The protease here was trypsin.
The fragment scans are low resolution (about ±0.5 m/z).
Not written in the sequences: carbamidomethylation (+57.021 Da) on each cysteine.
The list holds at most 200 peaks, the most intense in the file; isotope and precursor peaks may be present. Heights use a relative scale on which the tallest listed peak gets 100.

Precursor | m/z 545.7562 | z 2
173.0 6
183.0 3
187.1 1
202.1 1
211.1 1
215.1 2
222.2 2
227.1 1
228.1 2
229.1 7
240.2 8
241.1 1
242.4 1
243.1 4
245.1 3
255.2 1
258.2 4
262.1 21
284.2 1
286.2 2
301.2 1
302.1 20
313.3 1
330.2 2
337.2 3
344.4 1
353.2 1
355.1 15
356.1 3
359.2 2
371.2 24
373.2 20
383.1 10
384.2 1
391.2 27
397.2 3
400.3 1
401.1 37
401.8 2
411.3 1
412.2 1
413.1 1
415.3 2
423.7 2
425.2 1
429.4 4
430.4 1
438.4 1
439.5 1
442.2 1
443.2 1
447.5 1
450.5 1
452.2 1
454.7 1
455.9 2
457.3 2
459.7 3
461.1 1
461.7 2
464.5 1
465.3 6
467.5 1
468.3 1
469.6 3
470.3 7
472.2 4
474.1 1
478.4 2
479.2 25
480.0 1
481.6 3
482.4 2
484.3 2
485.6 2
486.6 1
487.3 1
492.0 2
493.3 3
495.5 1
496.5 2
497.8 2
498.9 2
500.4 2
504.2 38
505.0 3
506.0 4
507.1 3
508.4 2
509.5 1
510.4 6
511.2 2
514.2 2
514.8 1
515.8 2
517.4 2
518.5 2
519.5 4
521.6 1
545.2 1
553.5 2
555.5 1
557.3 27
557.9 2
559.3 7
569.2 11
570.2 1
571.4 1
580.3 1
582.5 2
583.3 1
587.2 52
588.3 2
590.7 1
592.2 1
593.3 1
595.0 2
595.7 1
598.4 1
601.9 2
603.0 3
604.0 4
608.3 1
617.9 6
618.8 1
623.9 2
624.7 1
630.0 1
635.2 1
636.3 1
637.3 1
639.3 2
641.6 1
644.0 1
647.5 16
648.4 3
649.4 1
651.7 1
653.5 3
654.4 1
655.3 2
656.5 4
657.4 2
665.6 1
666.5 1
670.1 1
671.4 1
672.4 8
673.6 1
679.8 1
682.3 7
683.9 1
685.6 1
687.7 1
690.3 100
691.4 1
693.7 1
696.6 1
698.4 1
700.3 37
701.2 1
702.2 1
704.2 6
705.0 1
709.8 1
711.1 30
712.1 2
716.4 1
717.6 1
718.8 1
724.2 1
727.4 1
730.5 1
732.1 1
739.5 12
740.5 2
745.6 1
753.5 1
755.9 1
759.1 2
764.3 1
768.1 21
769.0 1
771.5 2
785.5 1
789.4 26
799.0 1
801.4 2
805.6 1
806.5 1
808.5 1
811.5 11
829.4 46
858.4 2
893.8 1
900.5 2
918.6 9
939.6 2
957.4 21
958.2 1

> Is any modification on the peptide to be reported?
No modifications to list.

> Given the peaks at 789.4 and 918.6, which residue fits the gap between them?
A residue mass of 129.0, that of glutamate (E), matches the observed gap of 129.2.

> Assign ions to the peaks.
262.1 -> y2 +KD, 391.2 -> y3 +E, 504.2 -> y4 +I, 690.3 -> y5 +W, 789.4 -> y6 +V, 918.6 -> y7 +E, 459.7 -> y7++, 173.0 -> b2 +GD, 302.1 -> b3 +E, 401.1 -> b4 +V, 587.2 -> b5 +W, 700.3 -> b6 +I, 829.4 -> b7 +E, 957.4 -> b8 +K, 479.2 -> b8++, 245.1 -> y2-NH3, 383.1 -> b4-H2O, 569.2 -> b5-H2O, 682.3 -> b6-H2O, 559.3 -> a5, 373.2 -> y3-H2O or a4, 672.4 -> y5-H2O or a6, 384.2 -> b4-H2O M+1, 570.2 -> b5-H2O M+1, 588.3 -> b5 M+1, 691.4 -> y5 M+1, 701.2 -> b6 M+1

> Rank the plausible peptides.
#1 GDEVWIEKD [0.99]

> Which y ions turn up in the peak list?
y2, y3, y4, y5, y6 and y7.

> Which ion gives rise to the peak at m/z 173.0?
Assignment for m/z 173.0: b2, i.e. the first 2 residues (GD), charge 1+.